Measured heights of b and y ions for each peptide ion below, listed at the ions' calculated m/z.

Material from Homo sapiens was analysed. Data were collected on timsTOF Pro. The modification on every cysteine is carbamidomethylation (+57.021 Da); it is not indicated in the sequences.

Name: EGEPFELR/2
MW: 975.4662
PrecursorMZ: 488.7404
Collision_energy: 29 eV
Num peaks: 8
288.203 186 y2
417.246 144 y3
560.235 134 b5
564.314 397 y4
661.367 999 y5
790.409 191 y6
802.362 99 b7
847.431 134 y7

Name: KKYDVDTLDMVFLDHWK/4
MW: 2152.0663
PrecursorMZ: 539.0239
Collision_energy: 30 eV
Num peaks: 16
333.192 533 y2
420.261 718 b3
470.251 540 y3
535.287 666 b4
585.278 481 y4
595.787 392 y9^2+
634.356 592 b5
652.329 866 y10^2+
698.362 784 y5
749.383 629 b6
845.430 999 y6
850.430 570 b7
944.499 784 y7
963.515 444 b8
1078.542 422 b9
1209.582 651 b10

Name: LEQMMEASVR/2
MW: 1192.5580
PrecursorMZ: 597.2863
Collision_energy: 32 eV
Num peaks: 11
243.134 754 b2
361.219 423 y3
371.193 999 b3
432.257 190 y4
502.233 159 b4
561.299 496 y5
633.273 282 b5
692.340 545 y6
823.380 613 y7
951.439 447 y8
1080.481 429 y9

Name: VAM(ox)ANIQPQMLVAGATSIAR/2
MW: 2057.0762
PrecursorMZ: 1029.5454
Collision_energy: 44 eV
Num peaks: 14
318.148 540 b3
389.185 320 b4
503.228 622 b5
547.320 547 y5
616.312 584 b6
618.357 961 y6
675.378 999 y7
744.371 452 b7
746.416 672 y8
845.484 390 y9
1089.609 377 y11
1312.675 434 b12
1314.720 584 y13
1442.778 57 y14

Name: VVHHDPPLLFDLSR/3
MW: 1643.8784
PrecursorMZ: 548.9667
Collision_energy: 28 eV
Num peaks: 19
262.151 312 y2
336.203 344 b3
343.174 397 b6^2+
375.235 839 y3
391.701 436 b7^2+
480.779 354 y8^2+
490.262 999 y4
529.306 397 y9^2+
588.289 404 b5
635.833 333 b11^2+
637.330 496 y5
685.342 421 b6
723.878 276 y12^2+
750.414 400 y6
863.499 174 y7
895.478 322 b8
1008.562 128 b9
1057.604 269 y9
1172.631 227 y10

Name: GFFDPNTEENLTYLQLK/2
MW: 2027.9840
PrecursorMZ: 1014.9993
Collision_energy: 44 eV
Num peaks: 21
260.197 424 y2
352.166 810 b3
388.255 538 y3
467.193 538 b4
501.340 954 y4
564.245 492 b5
664.403 999 y5
765.451 613 y6
779.336 439 b7
878.535 704 y7
908.378 515 b8
992.578 507 y8
1037.421 174 b9
1121.620 394 y9
1250.663 379 y10
1264.548 613 b11
1351.710 477 y11
1365.596 522 b12
1465.753 189 y12
1562.806 83 y13
1677.833 530 y14

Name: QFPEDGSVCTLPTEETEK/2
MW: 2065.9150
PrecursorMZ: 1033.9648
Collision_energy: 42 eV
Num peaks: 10
377.203 956 y3
506.246 717 y4
617.257 999 b5
736.336 597 y6
833.389 706 y7
860.378 456 b8
946.473 554 y8
1047.521 543 y9
1234.541 640 b11
1306.620 793 y11

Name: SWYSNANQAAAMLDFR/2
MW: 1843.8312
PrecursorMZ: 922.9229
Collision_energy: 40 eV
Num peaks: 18
274.119 554 b2
322.187 602 y2
437.182 500 b3
437.214 814 y3
524.214 609 b4
550.298 732 y4
681.339 999 y5
709.294 479 b6
752.376 500 y6
823.337 315 b7
823.413 438 y7
894.450 650 y8
951.396 260 b8
1022.509 561 y9
1093.470 527 b10
1136.552 397 y10
1207.589 424 y11
1321.632 342 y12

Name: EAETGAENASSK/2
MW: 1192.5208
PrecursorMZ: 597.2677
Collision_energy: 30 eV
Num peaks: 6
330.130 999 b3
506.257 688 y5
635.299 355 y6
763.358 717 y8
864.406 543 y9
993.448 174 y10

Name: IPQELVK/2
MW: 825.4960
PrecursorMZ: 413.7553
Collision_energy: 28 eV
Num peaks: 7
339.203 740 b3
359.265 507 y3
468.245 904 b4
488.308 462 y4
581.329 323 b5
616.366 999 y5
680.398 328 b6

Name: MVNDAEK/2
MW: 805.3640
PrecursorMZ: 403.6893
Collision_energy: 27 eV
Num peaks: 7
276.155 180 y2
345.159 225 b3
347.193 506 y3
462.219 477 y4
531.223 207 b5
576.262 999 y5
675.331 862 y6